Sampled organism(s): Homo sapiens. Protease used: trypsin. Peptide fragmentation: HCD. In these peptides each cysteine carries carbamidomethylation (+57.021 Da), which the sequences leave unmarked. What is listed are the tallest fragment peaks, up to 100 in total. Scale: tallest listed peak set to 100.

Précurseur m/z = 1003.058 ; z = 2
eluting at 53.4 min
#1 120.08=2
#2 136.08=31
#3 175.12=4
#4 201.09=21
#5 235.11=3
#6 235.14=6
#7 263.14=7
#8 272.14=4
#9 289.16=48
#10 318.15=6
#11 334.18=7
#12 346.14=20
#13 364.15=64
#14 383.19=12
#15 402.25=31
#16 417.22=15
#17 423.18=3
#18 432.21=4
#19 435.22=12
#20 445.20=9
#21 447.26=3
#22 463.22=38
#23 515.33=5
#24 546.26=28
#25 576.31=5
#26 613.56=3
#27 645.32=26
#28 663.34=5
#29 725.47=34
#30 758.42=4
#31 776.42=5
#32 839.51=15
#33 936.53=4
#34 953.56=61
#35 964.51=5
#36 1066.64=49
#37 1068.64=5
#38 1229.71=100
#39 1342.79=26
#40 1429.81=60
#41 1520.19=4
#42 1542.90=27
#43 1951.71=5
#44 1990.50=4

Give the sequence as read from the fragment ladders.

For precursor m/z 1003.058 and charge 2+: neutral mass 2004.101 Da.

We read the y series from the C-terminus, starting from water plus a proton (19.018):
y1 175.12: +156.10 = R
y? 289.16: +114.04 = a mass that would fit N, or G + G
y? 402.25: +113.09 = L/I
y? 515.33: +113.08 = L/I
y? 725.47: +210.14 = maybe L/I + P; order not shown
y? 839.51: +114.04 = N
y? 953.56: +114.05 = N
y? 1066.64: +113.08 = L/I
y? 1229.71: +163.07 = Y
y? 1342.79: +113.08 = L/I
y? 1429.81: +87.02 = S
y? 1542.90: +113.09 = L/I
Step from the last y ion to MH+: 462.21 = unidentified residues

In the b series, reading runs from the N-terminus and begins at a proton (1.007):
b2 201.09: +200.08 = maybe A + E; order not shown
b3 364.15: +163.06 = Y
b4 463.22: +99.07 = V
b5 576.31: +113.09 = L/I
b6 663.34: +87.03 = S
b7 776.42: +113.08 = L/I

Together the steps give [200.08 Da]YVLSLYLNN[210.14 Da]LL[114.04 Da]R, with each open stretch written as its mass. Any L could be I.

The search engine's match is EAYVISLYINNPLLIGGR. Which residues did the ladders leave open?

- EA: calculated 200.080, observed 200.08
- PL: calculated 210.137, observed 210.14
- GG: calculated 114.043, observed 114.04
Calculated mass 2004.104 Da; observed 2004.101 Da.

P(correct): 0.99
Fragment ions: imm(Y) = 136.08 | y1 = 175.12 | b2 = 201.09 | int(AY) = 235.11 | int(YV-CO) = 235.14 | int(YV) = 263.14 | y3-NH3 = 272.14 | y3 = 289.16 | int(AYV) = 334.18 | b3-H2O = 346.14 | b3 = 364.15 | y4 = 402.25 | a4 = 435.22 | b4 = 463.22 | y5 = 515.33 | b5 = 576.31 | b6-H2O = 645.32 | b6 = 663.34 | y7 = 725.47 | b7-H2O = 758.42 | b7 = 776.42 | y8 = 839.51 | y9-NH3 = 936.53 | y9 = 953.56 | y10 = 1066.64 | y11 = 1229.71 | y12 = 1342.79 | y13 = 1429.81 | y14 = 1542.90